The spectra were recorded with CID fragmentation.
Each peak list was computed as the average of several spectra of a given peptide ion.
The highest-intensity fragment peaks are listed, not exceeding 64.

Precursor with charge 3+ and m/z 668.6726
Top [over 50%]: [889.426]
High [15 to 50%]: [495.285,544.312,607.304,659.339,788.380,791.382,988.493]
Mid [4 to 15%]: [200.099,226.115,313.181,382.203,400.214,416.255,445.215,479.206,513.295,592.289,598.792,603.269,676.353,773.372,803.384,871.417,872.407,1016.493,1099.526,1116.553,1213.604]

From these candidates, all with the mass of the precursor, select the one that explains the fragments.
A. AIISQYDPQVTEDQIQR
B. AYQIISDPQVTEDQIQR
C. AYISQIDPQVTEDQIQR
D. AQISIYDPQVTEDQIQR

It's D: AQISIYDPQVTEDQIQR.

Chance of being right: 0.99
Ions assigned:
m/z 200.099: b2
m/z 226.115: internal PQ
m/z 313.181: b3
m/z 382.203: b4-H2O
m/z 400.214: b4
m/z 416.255: y3
m/z 445.215: y7++
m/z 479.206: internal SIYD
m/z 495.285: b5-H2O
m/z 513.295: b5
m/z 544.312: y4
m/z 598.792: y10-NH3++
m/z 607.304: y10++
m/z 659.339: y5
m/z 676.353: b6
m/z 773.372: b7-H2O
m/z 788.380: y6
m/z 791.382: b7
m/z 871.417: b8-NH3
m/z 872.407: y7-NH3
m/z 889.426: y7
m/z 988.493: y8
m/z 1016.493: b9
m/z 1099.526: y9-NH3
m/z 1116.553: y9
m/z 1213.604: y10